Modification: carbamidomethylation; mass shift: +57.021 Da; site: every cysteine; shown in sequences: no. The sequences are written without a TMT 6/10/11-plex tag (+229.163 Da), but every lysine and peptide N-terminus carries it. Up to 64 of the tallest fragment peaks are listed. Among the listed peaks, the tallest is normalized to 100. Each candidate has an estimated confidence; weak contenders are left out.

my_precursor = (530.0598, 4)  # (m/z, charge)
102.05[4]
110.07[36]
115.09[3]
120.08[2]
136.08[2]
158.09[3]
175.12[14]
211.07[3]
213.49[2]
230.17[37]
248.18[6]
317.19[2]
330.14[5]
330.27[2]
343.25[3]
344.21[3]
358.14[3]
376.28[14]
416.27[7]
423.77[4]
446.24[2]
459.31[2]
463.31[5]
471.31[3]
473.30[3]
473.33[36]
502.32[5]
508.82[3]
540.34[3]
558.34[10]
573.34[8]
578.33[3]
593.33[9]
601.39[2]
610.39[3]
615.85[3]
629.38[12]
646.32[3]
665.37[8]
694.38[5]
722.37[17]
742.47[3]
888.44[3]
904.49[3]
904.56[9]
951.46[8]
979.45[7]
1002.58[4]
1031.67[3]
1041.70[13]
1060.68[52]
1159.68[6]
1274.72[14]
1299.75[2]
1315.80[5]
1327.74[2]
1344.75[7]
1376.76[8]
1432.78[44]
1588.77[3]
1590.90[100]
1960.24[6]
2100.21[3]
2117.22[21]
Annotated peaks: 110.07 (immonium H); 230.17 (intact tag); 343.25 (b(1)); 463.31 (y(2)); 471.31 (b(3)); 540.34 (b(4)-H2O); 558.34 (b(4)); 578.33 (y(3)); 601.39 (a(5)); 629.38 (b(5)); 665.37 (y(4)); 742.47 (b(6)); 1159.68 (y(6)); 1274.72 (y(7)); 1315.80 (b(9)); 2117.22 (precursor)
Proposed peptide: LAGSALTDKHSDKS (almost certain)
Monoisotopic mass: 2116.2097 Da | Error: +0.2 ppm | Intensity explained: 27% | Species: Homo sapiens | Precursor neutral mass: 2116.210 Da | Order not shown by the fragments: A2-G3, K13-S14

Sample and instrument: The sample was taken from Homo sapiens. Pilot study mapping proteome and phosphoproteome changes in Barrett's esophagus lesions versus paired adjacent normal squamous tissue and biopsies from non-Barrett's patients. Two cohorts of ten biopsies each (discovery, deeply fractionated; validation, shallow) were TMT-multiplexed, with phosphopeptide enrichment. Conditions of this sample: material: esophageal biopsy; multiplexed: Barrett's esophagus, paired adjacent normal and non-Barrett's control biopsies. Protein cleavage by trypsin. Instrument = Q Exactive HF-X. Fragments with a clear isotope pattern were recalculated as singly charged ions.